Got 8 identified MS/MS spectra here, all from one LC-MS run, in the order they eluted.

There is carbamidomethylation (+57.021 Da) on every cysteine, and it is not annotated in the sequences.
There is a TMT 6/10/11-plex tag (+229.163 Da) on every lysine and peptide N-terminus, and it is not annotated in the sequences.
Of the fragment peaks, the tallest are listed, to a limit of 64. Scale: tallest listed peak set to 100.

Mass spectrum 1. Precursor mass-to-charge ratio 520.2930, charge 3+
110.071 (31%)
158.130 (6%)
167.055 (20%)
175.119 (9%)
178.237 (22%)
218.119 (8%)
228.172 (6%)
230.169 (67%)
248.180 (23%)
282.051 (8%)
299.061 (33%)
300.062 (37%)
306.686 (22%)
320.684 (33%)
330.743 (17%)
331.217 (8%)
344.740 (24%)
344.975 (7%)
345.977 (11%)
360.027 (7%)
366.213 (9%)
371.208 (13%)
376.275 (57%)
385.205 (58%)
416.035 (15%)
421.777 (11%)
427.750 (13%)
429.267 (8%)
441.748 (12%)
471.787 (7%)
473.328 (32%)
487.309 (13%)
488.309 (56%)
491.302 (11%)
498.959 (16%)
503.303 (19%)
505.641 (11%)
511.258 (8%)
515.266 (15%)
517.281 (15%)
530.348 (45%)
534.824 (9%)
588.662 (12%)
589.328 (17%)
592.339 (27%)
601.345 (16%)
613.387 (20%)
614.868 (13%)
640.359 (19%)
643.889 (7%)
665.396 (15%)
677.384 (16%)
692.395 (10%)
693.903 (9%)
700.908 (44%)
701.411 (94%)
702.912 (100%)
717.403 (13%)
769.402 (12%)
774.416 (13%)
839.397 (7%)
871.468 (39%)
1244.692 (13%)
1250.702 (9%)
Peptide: ATTHEIM(ox)GPK
Confidence: 0.95
Chemical formula: C62[13C]8H117N15[15N]2O20S; Calculated mass: 1557.8591 Da; Matched intensity: 33%; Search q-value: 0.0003; Taxon: Felis catus
Interpreted peaks:
376.275,y1
473.328,y2
530.348,y3
677.384,y4
503.303,b3
640.359,b4
320.684,b4^2+
769.402,b5
385.205,b5^2+
441.748,b6^2+
515.266,b7^2+
613.387,y4-CH4SO
498.959,prec-CH4SO^3+
110.071,imm H
230.169,cleaved tag

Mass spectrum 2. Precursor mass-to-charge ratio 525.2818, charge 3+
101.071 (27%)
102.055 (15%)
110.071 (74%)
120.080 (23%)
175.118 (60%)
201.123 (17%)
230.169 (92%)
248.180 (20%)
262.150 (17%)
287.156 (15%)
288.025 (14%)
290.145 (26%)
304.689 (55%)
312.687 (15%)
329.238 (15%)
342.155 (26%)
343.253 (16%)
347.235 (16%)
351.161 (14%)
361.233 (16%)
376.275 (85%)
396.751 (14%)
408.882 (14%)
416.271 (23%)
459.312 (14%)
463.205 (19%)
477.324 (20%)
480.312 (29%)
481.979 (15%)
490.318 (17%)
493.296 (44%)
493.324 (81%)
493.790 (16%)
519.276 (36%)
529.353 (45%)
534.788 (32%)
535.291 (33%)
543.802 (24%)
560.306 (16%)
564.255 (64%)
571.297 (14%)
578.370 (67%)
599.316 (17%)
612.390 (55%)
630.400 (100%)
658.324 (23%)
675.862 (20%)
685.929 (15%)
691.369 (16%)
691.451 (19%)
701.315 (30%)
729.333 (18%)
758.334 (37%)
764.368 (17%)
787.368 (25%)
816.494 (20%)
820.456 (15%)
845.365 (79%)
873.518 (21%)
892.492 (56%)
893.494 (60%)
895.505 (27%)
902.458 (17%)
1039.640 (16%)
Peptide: VSLTVSGHTCQR
Confidence: 0.99
Chemical formula: C62[13C]4H113N20[15N]O21S; Calculated mass: 1572.8245 Da; Matched intensity: 42%; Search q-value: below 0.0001; Taxon: Felis catus
Interpreted peaks:
175.118,y1
463.205,y3
564.255,y4
701.315,y5
351.161,y5^2+
758.334,y6
845.365,y7
329.238,b1
416.271,b2
529.353,b3
630.400,b4
816.494,b6
873.518,b7
342.155,y5-H2O^2+
612.390,b4-H2O
519.276,prec-H2O^3+
101.071,imm Q
110.071,imm H
230.169,cleaved tag

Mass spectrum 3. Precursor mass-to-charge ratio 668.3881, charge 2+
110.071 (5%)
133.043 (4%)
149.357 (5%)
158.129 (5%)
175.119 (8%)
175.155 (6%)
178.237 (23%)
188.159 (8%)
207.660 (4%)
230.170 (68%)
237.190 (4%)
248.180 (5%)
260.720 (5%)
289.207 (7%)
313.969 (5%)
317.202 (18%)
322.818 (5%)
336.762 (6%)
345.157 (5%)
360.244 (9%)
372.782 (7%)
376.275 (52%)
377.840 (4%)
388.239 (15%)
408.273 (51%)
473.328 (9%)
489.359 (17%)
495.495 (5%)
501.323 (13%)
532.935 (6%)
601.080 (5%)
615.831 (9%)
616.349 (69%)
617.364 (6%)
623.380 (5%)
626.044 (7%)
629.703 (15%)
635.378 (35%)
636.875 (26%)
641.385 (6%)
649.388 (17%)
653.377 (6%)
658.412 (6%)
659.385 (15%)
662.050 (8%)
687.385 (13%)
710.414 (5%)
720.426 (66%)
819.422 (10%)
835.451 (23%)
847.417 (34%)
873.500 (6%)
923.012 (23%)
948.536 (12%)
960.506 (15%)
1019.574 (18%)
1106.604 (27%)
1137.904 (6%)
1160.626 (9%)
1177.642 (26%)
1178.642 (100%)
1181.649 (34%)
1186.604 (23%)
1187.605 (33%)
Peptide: SALDACIK
Confidence: 0.99
Chemical formula: C52[13C]8H104N12[15N]2O17S; Calculated mass: 1334.7634 Da; Matched intensity: 46%; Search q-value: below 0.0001; Taxon: Felis catus
Interpreted peaks:
376.275,y1
489.359,y2
649.388,y3
720.426,y4
835.451,y5
948.536,y6
1019.574,y7
317.202,b1
388.239,b2
501.323,b3
616.349,b4
687.385,b5
847.417,b6
960.506,b7
289.207,a1
360.244,a2
473.328,a3
819.422,a6
659.385,prec-H2O^2+
345.157,internal ACI
133.043,imm C(cam)
230.170,cleaved tag

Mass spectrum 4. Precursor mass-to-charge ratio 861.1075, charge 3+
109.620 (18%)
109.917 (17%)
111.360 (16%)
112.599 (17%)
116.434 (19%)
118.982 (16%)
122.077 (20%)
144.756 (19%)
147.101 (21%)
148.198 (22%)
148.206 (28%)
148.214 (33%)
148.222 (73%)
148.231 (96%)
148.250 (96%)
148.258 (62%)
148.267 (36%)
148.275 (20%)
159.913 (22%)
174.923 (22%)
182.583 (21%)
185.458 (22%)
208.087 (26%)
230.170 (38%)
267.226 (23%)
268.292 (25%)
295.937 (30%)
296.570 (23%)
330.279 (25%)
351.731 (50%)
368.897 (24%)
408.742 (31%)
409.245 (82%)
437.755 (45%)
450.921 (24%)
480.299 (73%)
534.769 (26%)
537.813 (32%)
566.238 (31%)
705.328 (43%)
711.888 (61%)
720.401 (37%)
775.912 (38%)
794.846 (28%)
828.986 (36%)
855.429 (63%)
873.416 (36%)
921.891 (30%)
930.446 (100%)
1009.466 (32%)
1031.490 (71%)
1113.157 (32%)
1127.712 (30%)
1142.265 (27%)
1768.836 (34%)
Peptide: KDDGISFSNQTGPAWAGSER
Confidence: 0.90
Chemical formula: C106[13C]8H175N29[15N]2O37; Calculated mass: 2580.2974 Da; Matched intensity: 33%; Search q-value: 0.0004; Taxon: Felis catus
Interpreted peaks:
705.328,y6
873.416,y8
930.446,y9
1031.490,y10
351.731,b2^2+
409.245,b3^2+
437.755,b4^2+
537.813,b6^2+
711.888,b9^2+
775.912,b10^2+
855.429,prec-NH3^3+
230.170,cleaved tag

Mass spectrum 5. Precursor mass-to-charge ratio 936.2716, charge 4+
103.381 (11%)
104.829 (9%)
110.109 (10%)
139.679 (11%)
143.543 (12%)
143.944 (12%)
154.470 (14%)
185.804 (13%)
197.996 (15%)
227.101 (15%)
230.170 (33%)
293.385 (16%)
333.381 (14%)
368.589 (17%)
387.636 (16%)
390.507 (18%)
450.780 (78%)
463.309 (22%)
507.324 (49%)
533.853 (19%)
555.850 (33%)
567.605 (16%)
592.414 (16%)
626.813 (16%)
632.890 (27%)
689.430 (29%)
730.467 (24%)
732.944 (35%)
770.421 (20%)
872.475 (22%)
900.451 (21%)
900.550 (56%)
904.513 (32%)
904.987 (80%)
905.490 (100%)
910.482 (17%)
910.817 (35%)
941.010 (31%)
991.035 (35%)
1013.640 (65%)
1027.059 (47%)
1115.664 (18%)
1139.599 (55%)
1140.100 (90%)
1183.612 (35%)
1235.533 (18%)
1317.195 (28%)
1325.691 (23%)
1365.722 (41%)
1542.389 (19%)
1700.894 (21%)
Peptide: SKPELPPGLSPEATAPATPSRPEGGEPGLSK
Confidence: 0.90
Chemical formula: C157[13C]12H276N39[15N]3O52; Calculated mass: 3741.0557 Da; Matched intensity: 60%; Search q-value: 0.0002; Taxon: Felis catus
Interpreted peaks:
463.309,y2
730.467,y5
770.421,y13^2+
904.987,y16^2+
991.035,y18^2+
1139.599,y21^2+
910.482,y26^3+
900.550,b4
450.780,b4^2+
1013.640,b5
507.324,b5^2+
555.850,b6^2+
632.890,b8^2+
689.430,b9^2+
732.944,b10^2+
227.101,internal PE
230.170,cleaved tag
905.490,y16^2+ isotope
910.817,y26^3+ isotope
1140.100,y21^2+ isotope

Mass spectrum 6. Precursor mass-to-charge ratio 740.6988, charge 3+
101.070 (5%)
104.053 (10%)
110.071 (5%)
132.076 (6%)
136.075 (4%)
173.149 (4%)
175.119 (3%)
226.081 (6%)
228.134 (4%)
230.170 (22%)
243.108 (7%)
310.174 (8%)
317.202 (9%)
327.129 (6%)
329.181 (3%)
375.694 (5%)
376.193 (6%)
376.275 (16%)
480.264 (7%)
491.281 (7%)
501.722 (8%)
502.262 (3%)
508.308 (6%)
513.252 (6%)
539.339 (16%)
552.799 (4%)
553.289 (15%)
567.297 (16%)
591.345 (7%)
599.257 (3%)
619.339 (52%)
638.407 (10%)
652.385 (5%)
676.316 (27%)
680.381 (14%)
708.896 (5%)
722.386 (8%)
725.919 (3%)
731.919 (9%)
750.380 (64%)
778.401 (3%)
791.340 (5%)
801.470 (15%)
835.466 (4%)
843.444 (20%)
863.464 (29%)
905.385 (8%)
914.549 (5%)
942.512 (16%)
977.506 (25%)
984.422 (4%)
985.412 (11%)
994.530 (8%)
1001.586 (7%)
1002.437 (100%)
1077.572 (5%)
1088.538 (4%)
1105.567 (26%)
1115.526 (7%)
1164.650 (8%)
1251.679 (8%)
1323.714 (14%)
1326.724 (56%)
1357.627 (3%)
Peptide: FNQMLNQIPNDYHSNR
Confidence: 0.99
Chemical formula: C93[13C]4H147N28[15N]O29S; Calculated mass: 2219.0745 Da; Matched intensity: 59%; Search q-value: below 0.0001; Taxon: Felis catus
Interpreted peaks:
175.119,y1
376.193,y3
513.252,y4
676.316,y5
791.340,y6
905.385,y7
1002.437,y8
501.722,y8^2+
1115.526,y9
1357.627,y11
491.281,b2
619.339,b3
750.380,b4
863.464,b5
977.506,b6
1105.567,b7
984.422,y8-H2O
985.412,y8-NH3
1088.538,b7-NH3
591.345,a3
722.386,a4
835.466,a5
1077.572,a7
228.134,internal LN
243.108,internal NQ
327.129,internal PND
101.070,imm Q
104.053,imm M
110.071,imm H
136.075,imm Y
230.170,cleaved tag

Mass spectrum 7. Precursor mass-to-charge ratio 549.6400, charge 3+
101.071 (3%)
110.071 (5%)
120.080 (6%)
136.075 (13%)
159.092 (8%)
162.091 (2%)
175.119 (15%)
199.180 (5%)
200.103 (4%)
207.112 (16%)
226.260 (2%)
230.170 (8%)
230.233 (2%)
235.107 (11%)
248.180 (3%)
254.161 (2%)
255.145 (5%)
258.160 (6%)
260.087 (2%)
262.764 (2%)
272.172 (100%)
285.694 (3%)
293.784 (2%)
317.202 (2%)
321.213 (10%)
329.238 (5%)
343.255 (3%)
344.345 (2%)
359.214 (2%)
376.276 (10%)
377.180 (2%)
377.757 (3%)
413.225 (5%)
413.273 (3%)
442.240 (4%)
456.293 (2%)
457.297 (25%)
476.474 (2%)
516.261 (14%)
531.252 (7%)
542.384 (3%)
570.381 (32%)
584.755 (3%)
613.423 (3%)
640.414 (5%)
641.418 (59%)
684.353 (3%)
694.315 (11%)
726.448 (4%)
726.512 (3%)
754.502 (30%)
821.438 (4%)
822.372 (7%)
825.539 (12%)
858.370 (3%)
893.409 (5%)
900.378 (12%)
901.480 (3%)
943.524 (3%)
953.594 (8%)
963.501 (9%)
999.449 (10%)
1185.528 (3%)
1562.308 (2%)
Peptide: VQIALAQYSGDPR
Confidence: 0.99
Chemical formula: C70[13C]4H120N19[15N]O22; Calculated mass: 1645.8991 Da; Matched intensity: 64%; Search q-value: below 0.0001; Taxon: Felis catus
Interpreted peaks:
175.119,y1
272.172,y2
531.252,y5
694.315,y6
822.372,y7
893.409,y8
329.238,b1
457.297,b2
570.381,b3
641.418,b4
754.502,b5
825.539,b6
953.594,b7
254.161,y2-H2O
255.145,y2-NH3
542.384,a3
613.423,a4
200.103,internal AQ
260.087,internal SGD
101.071,imm Q
136.075,imm Y
230.170,cleaved tag

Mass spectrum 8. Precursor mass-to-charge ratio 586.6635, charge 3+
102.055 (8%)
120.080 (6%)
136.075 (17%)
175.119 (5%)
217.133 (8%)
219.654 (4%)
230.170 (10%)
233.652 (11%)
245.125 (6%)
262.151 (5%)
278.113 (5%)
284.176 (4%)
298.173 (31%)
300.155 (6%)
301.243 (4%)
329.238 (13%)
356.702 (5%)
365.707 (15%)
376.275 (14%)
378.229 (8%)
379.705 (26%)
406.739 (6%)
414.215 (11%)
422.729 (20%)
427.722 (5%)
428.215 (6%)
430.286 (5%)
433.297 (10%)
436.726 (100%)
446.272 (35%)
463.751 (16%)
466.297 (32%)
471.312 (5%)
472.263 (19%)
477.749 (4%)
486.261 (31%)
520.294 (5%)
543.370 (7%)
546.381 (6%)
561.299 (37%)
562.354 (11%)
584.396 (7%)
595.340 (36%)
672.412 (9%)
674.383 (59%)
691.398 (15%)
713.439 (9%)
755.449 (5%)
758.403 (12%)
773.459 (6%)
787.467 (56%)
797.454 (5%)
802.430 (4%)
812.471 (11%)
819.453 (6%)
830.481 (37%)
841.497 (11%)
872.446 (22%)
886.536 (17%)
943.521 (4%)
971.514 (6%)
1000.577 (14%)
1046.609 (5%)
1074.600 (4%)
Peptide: VHEYNVLLDALSR
Confidence: 0.99
Chemical formula: C76[13C]4H129N20[15N]O23; Calculated mass: 1756.9675 Da; Matched intensity: 66%; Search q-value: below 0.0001; Taxon: Felis catus
Interpreted peaks:
175.119,y1
262.151,y2
446.272,y4
561.299,y5
674.383,y6
787.467,y7
886.536,y8
1000.577,y9
329.238,b1
466.297,b2
233.652,b2^2+
595.340,b3
298.173,b3^2+
758.403,b4
379.705,b4^2+
872.446,b5
436.726,b5^2+
971.514,b6
486.261,b6^2+
245.125,y2-NH3
427.722,b5-H2O^2+
428.215,b5-NH3^2+
477.749,b6-NH3^2+
301.243,a1
943.521,a6
278.113,internal YN
300.155,internal LDA
102.055,imm E
136.075,imm Y
230.170,cleaved tag

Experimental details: The sample material stems from Felis catus. Experimental condition: material: kidney medulla. Digested with trypsin. The spectra were recorded on Orbitrap Fusion Lumos.